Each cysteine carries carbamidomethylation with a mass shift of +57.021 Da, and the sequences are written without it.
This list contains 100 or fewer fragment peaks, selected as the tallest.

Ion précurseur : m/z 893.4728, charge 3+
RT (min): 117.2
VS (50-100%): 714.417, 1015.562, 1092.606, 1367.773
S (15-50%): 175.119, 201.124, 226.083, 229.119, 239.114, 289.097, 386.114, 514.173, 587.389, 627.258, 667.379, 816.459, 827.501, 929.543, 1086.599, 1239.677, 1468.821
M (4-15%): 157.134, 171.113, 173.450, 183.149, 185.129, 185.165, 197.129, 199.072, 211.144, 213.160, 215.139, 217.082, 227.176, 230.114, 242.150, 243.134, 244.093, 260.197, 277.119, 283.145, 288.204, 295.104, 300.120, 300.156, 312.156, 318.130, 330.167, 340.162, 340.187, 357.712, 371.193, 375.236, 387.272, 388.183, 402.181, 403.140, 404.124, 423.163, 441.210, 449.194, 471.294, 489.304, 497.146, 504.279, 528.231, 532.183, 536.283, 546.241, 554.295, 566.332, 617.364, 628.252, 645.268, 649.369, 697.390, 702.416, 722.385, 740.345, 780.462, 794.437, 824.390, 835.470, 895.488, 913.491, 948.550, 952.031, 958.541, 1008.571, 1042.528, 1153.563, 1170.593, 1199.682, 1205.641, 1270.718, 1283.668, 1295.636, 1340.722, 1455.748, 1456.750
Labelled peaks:
- y1, 175.12
- y2, 288.20
- y3, 375.24
- y4, 504.28
- y5, 617.36
- y6, 714.42
- y6++, 357.71
- y7, 827.50
- y8, 958.54
- y9, 1015.56
- y10, 1086.60
- y11, 1199.68
- y12, 1270.72
- y13, 1367.77
- y14, 1468.82
- b2, 244.09
- b3, 404.12
- b4, 532.18
- b5, 645.27
- y6-NH3, 697.39
- y15-H2O++, 794.44
- y17-H2O++, 895.49
- y18-H2O++, 952.03
- y19-H2O++, 1008.57
- b2-H2O, 226.08
- b3-H2O, 386.11
- b4-H2O, 514.17
- b5-H2O, 627.26
- b6-H2O, 740.35
- internal AL-CO, 157.13
- internal LP-CO, 183.15
- internal AL, 185.13
- internal LT-H2O, 197.13
- internal ES-H2O, 199.07
- internal SL, 201.12
- internal LP, 211.14
- internal LT, 215.14
- internal ES, 217.08
- internal II, 227.18
- internal TH, 239.11
- internal QI, 242.15
- internal LE, 243.13
- internal CQ, 289.10
- internal TTH, 340.16
- internal PLE, 340.19
- internal CQI, 402.18
- internal NCQ, 403.14
- internal TTHT, 441.21
Sequence: ENCQIILTTHTPALAGMLPLESLR - 0.99
Elemental formula: C116H196N32O36S2; Calculated monoisotopic mass: 2677.3931 Da; Error: +1.3 ppm; Bond coverage: 18 of 23; Protein match: Uncharacterized protein (HMPREF0397_1329, D5RDP4); Stretches of unproven order: E1-N2, I6-H10
Apparently also in the isolation window: DLTDTFYLNDSIVLR, 2+, precursor 892.95. Ions: b2 229.12, b3 330.17, y3 387.27, b5 546.24, y5 587.39, y6 702.42, y7 816.46, y8 929.54, y9 1092.61, y10 1239.68, y11 1340.72, y12 1455.75

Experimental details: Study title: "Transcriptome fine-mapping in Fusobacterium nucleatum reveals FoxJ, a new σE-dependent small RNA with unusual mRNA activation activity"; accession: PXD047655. organism=Fusobacterium nucleatum subsp. nucleatum ATCC 23726. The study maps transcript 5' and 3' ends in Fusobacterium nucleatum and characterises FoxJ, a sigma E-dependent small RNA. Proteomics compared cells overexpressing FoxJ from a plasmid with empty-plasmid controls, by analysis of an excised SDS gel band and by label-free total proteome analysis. Recorded for this sample: strain: ATCC 23726; material: cells; genome: NZ_CP028109.1. The protease used was trypsin. Spectra were acquired by HCD fragmentation; the instrument was Orbitrap Fusion.